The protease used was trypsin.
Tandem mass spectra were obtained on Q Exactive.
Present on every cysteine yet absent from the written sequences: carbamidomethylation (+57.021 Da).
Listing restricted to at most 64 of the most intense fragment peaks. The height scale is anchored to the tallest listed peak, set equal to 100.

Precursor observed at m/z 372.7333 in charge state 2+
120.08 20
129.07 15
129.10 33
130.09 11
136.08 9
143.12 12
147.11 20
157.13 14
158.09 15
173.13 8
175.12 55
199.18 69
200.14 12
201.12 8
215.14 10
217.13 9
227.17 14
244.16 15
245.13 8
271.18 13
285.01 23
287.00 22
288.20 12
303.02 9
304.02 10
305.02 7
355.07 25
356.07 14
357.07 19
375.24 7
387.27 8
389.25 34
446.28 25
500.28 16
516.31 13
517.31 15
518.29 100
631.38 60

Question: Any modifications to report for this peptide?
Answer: No modifications to list.

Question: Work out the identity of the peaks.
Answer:
| m/z | ion |
|---|---|
| 147.11 | y1 +K |
| 389.25 | y4 +GGK |
| 518.29 | y5 +E |
| 631.38 | y6 +L |
| 227.17 | b2 +IL |
| 129.10 | y1-H2O |
| 130.09 | y1-NH3 |
| 500.28 | y5-H2O |
| 199.18 | a2 |

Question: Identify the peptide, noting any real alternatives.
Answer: {"ILEGGKK": "90%"}

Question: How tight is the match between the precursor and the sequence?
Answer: The mass error is -2.8 ppm, as the calculated m/z is 372.7343.

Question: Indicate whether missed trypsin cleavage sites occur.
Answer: It contains 1, located after K6.

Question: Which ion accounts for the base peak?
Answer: For m/z 518.29, the assignment is y5: the last 5 residues (EGGKK), charge 1+.